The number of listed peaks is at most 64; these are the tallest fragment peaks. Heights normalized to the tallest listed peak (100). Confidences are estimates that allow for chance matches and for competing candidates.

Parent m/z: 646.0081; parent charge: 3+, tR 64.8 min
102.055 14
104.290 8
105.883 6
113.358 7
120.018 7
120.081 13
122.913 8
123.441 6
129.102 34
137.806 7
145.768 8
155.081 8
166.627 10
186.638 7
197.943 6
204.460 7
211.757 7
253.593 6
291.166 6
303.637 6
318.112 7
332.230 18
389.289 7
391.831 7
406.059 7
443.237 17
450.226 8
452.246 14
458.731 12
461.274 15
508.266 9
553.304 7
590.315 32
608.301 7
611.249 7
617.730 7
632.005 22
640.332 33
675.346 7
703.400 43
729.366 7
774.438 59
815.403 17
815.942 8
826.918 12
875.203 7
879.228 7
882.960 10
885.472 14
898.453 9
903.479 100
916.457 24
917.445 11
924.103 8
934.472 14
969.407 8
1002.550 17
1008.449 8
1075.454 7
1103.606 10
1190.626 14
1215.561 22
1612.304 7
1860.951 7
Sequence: [+43.0058]-KLQDFASTVEALEEGKK
Chance of being right: 99%
Modifications: carbamylation on the N-terminus
Theoretical neutral mass: 1934.9949 Da
Precursor error: +3.9 ppm
Explained intensity: 65%
Source protein: Myosin-11 (MYH11, P35749)
Species: Homo sapiens
Order taken from the database: L2-F5, G15-K17
What each peak is:
102.055 14 immonium E
104.290 8 ?
105.883 6 ?
113.358 7 ?
120.018 7 ?
120.081 13 immonium F
122.913 8 ?
123.441 6 ?
129.102 34 y1-H2O
137.806 7 ?
145.768 8 ?
155.081 8 ?
166.627 10 ?
186.638 7 ?
197.943 6 ?
204.460 7 ?
211.757 7 ?
253.593 6 ?
291.166 6 ?
303.637 6 ?
318.112 7 ?
332.230 18 y3
389.289 7 ?
391.831 7 ?
406.059 7 ?
443.237 17 y8-H2O++
450.226 8 ?
452.246 14 y8++
458.731 12 b8-H2O++
461.274 15 y4
508.266 9 b9-H2O++
553.304 7 ?
590.315 32 y5
608.301 7 b11-H2O++
611.249 7 ?
617.730 7 ?
632.005 22 ?
640.332 33 precursor-NH3+++
675.346 7 b5
703.400 43 y6
729.366 7 b6-NH3
774.438 59 y7
815.403 17 b7-H2O
815.942 8 ?
826.918 12 ?
875.203 7 ?
879.228 7 ?
882.960 10 y16++
885.472 14 y8-H2O
898.453 9 ?
903.479 100 y8
916.457 24 b8-H2O
917.445 11 b8-NH3
924.103 8 ?
934.472 14 b8
969.407 8 ?
1002.550 17 y9
1008.449 8 ?
1075.454 7 ?
1103.606 10 y10
1190.626 14 y11
1215.561 22 ?
1612.304 7 ?
1860.951 7 ?

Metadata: The biological material was derived from Homo sapiens. Sample details: clinical group: histologically normal; time: adult; material: esophagus; extract: basic reversed-phase peptide fractionation; method: basic reversed-phase fractionation, LTQ Orbitrap Velos; fraction: 08. The digest was prepared with trypsin. Method used for fragmentation: HCD.